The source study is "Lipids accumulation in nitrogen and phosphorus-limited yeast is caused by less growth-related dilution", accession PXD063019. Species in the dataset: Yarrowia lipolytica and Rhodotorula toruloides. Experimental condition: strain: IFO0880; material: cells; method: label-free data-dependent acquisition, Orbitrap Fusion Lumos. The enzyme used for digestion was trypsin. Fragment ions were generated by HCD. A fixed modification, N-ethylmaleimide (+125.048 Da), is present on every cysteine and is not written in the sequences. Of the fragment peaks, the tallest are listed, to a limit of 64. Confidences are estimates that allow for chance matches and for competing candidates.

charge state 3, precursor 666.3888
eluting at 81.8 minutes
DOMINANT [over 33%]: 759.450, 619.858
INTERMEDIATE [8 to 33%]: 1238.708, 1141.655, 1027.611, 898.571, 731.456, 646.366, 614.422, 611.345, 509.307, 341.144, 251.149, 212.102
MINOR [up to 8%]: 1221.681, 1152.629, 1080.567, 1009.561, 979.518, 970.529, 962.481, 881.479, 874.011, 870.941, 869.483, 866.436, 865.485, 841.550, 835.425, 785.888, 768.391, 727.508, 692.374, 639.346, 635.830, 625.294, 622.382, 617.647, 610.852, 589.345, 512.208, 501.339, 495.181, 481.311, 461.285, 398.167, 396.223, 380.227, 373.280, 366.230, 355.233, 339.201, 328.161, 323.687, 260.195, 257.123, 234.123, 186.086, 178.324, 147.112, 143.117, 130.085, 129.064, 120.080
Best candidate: LHPLQGIPNEGNILQIIK
Posterior probability: 99%
Mods: none; Precursor error: -1.2 ppm; Intensity explained: 82%; Neutral mass: 1996.145 Da; Residues the ladder does not order: L1-H2, P3-L4
Peak annotations: y1-NH3 = 130.085, y1 = 147.112, int QG = 186.086, int PN = 212.102, b2 = 251.149, y2 = 260.195, b6(2+) = 323.687, int PLQ = 339.201, int PNE = 341.144, int ILQ = 355.233, y3 = 373.280, b7(2+) = 380.227, int PLQG = 396.223, int PNEG = 398.167, b4 = 461.285, y4 = 501.339, int PLQGI = 509.307, int PNEGN = 512.208, b5 = 589.345, y11-H2O(2+) = 610.852, y11-NH3(2+) = 611.345, y5 = 614.422, y11(2+) = 619.858, int PNEGNI = 625.294, b12(2+) = 635.830, b6 = 646.366, b13(2+) = 692.374, y6 = 727.508, a7 = 731.456, b7 = 759.450, y7 = 841.550, b16(2+) = 869.483, y16(2+) = 874.011, y8 = 898.571, y9 = 1027.611, y10 = 1141.655, y11-NH3 = 1221.681, y11 = 1238.708